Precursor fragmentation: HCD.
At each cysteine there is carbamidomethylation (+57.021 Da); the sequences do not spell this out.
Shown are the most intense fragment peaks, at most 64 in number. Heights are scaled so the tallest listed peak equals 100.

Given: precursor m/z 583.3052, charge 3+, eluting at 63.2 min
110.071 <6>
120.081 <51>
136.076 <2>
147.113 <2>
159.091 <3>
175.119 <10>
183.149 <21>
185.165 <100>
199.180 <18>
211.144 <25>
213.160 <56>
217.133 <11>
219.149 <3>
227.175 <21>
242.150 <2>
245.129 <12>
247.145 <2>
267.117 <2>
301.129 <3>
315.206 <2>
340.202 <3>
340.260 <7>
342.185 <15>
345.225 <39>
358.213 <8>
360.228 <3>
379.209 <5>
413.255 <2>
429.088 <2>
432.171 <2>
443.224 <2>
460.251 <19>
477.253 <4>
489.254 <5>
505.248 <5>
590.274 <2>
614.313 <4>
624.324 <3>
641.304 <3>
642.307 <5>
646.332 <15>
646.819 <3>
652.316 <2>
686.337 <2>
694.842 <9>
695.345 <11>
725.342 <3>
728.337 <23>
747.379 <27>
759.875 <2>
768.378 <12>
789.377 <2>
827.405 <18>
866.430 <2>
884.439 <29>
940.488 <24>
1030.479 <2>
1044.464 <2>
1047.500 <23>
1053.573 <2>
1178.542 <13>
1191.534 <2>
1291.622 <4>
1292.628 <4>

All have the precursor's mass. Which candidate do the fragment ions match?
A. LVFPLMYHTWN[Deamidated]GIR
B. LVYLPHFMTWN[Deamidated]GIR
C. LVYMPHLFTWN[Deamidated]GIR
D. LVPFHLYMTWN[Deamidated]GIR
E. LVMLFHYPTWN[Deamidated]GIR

(A)

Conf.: near certain
Fragment annotation:
110.071: H immonium
120.081: F immonium
136.076: Y immonium
159.091: W immonium
175.119: y1
183.149: PL-CO internal
185.165: a2
211.144: PL internal
213.160: b2
217.133: FP-CO internal
219.149: VF-CO internal
245.129: FP internal
247.145: VF internal
301.129: YH internal
342.185: PLM internal
345.225: y3
358.213: FPL internal
360.228: b3
432.171: MYH internal
443.224: y4-NH3
460.251: y4
489.254: FPLM internal
505.248: PLMY internal
642.307: PLMYH internal
646.332: y5
694.842: y11++
695.345: y11++ M+1
747.379: y6
768.378: y12++
866.430: y7-H2O
884.439: y7
1030.479: y8-NH3
1047.500: y8
1178.542: y9
1291.622: y10
1292.628: y10 M+1